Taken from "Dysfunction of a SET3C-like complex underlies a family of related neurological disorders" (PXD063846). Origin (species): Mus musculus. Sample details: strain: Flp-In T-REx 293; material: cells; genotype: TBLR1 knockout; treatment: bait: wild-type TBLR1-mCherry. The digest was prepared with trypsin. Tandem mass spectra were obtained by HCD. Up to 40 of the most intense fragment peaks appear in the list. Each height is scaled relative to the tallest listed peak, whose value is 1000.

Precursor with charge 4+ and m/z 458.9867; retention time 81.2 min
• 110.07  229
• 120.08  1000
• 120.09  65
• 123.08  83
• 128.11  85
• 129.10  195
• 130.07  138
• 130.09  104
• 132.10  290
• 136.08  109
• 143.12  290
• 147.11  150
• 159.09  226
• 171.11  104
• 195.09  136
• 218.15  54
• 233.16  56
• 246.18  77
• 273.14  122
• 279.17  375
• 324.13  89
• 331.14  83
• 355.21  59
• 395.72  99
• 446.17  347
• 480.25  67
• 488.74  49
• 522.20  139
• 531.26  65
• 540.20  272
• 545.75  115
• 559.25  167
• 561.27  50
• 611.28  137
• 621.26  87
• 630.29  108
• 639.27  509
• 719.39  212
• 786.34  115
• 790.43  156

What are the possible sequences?
[+57.0215]-IC[+57.0215]DIAINWAGGLHHAK
Match confidence: fairly high, 90%

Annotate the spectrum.
147.11 is y1 | 218.15 is y2 | 355.21 is y3 | 719.39 is y7 | 790.43 is y8 | 395.72 is y8++ | 171.11 is b1 | 331.14 is b2 | 446.17 is b3 | 559.25 is b4 | 630.29 is b5 | 129.10 is y1-H2O | 130.09 is y1-NH3 | 480.25 is y9-NH3++ | 143.12 is a1 | 531.26 is a4 | 110.07 is Imm-H | 159.09 is Imm-W

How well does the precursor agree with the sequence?
The calculated value is m/z 458.9861, and the resulting error is +1.4 ppm.